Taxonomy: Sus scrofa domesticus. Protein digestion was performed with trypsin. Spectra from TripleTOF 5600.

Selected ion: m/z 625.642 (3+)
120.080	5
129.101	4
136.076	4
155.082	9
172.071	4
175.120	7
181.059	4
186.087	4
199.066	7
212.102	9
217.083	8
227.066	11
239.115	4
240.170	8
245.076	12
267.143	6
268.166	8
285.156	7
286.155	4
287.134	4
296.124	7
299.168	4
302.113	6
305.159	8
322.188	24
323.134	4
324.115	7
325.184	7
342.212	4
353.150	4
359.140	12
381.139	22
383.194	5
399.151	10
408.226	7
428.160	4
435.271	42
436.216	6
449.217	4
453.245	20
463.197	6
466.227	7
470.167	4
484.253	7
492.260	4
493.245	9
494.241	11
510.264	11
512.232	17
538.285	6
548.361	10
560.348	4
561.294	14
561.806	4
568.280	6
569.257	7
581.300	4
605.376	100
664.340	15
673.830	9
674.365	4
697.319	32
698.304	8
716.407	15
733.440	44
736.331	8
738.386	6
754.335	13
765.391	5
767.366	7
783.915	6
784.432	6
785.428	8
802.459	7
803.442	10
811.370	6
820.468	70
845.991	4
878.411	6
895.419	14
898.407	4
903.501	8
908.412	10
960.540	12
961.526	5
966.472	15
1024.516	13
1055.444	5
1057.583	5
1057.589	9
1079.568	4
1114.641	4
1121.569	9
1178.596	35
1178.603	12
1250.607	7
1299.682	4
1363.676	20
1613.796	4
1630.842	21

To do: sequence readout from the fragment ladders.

The precursor m/z of 625.642 at charge 3+ translates to a neutral mass of 1873.904 Da.

y series, read from the C-terminus, starting from water plus a proton (19.018):
y1 175.120: +156.102 = R
y2 322.188: +147.068 = F
y3 435.271: +113.083 = L/I
y4 548.361: +113.090 = L/I
y5 605.376: +57.015 = G
y6 733.440: +128.064 = Q
y7 820.468: +87.028 = S
y9 1024.516: +204.048 = maybe G + M(+15.99); order not shown
y10 1121.569: +97.053 = P
y11 1178.596: +57.027 = G
y13 1363.676: +185.080 = maybe A + N, or G + Q; order not shown
y? 1630.842: +267.166 = a gap that this step does not resolve
The whole peptide (MH+) lies 244.07 above the last y ion, matching maybe D + E, or M(+15.99) + P; order not shown

The b ions, taken from the N-terminus, build up from a proton (1.007):
b2 245.076: +244.069 = maybe D + E, or M(+15.99) + P; order not shown
b4 399.151: +154.075 = maybe G + P; order not shown
b5 512.232: +113.081 = L/I
b6 569.257: +57.025 = G
b7 697.319: +128.062 = Q
b8 754.335: +57.016 = G
b10 908.412: +154.077 = maybe G + P; order not shown
b11 1055.444: +147.032 = M(+15.99)

From b 908.412, y 1024.516 and the neutral mass: 57.01 = G

The steps fix (244.069 Da)(154.075 Da)LGQGPGM[Oxidation]SQGLLFR, where a mass stands for residues that they leave open. L = Leu or Ile.

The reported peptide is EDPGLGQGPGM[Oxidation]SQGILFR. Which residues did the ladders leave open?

244.069 = ED (calculated 244.070)
154.075 = PG (calculated 154.074)
Total: 1873.899 Da calculated, 1873.904 Da from the precursor.

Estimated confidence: 99%
Peak identities: 605.376 (y5), 820.468 (y7), 733.440 (y6), 435.271 (y3), 1178.596 (y11), 697.319 (b7), 322.188 (y2), 381.139 (b4-H2O), 1630.842 (y16), 1363.676 (y13), 453.245 (PGLGQ internal), 512.232 (b5), 716.407 (y6-NH3), 561.294 (y10(2+)), 754.335 (b8), 1024.516 (y9), 359.140 (GPGM[Oxidation] internal), 245.076 (b2), 510.264 (PGLGQG internal), 227.066 (b2-H2O), 803.442 (y7-NH3), 908.412 (b10), 399.151 (b4), 548.361 (y4), 1121.569 (y10), 673.830 (y13-NH3(2+)), 155.082 (PG internal), 212.102 (GPG internal), 268.166 (PGL internal), 217.083 (a2), 903.501 (y8-CH4SO), 736.331 (b8-H2O), 305.159 (y2-NH3), 484.253 (y8(2+)), 175.120 (y1), 569.257 (b6), 325.184 (PGLG internal), 324.115 (b3-H2O), 802.459 (y7-H2O), 1057.583 (y10-CH4SO), 1055.444 (b11), 383.194 (DPGL internal), 120.080 (F immonium), 581.300 (y11-NH3(2+)), 186.087 (GQ internal), 1613.796 (y16-NH3), 1299.682 (y13-CH4SO)